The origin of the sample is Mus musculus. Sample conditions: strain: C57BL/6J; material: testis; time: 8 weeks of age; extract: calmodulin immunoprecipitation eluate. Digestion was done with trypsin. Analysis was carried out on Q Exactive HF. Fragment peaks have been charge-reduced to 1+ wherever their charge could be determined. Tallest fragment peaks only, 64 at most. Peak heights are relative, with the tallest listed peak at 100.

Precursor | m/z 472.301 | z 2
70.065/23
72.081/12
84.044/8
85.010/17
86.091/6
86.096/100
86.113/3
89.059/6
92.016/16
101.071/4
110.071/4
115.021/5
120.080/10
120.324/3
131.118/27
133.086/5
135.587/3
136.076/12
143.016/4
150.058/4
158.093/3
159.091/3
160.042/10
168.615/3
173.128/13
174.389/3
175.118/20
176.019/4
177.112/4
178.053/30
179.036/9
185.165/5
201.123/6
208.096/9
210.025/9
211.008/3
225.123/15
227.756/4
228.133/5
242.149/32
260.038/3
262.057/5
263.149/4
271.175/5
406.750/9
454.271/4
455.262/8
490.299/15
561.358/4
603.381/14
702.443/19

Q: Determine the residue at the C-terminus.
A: R (arginine).

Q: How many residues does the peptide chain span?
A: The peptide has 8 residues.

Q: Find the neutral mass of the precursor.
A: 942.587 Da, obtained as 2 × (m/z − 1.00728).

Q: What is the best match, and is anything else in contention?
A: LQVITTLR 0.98

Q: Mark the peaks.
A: immonium V (72.08), immonium Q-NH3 (84.04), immonium L/I (86.10), immonium Q (101.07), y_1-NH3 (158.09), y_1 (175.12), b_2-NH3 (225.12), QV internal (228.13), b_2 (242.15), y_2-NH3 (271.18), y_7-H2O++ (406.75), y_4 (490.30), y_5 (603.38), y_6 (702.44)

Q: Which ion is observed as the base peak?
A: Ion immonium L/I is the peak at m/z 86.096: the immonium ion of leucine or isoleucine.

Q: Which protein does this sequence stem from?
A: Ankycorbin (Rai14, Q9EP71), residues 733 to 740.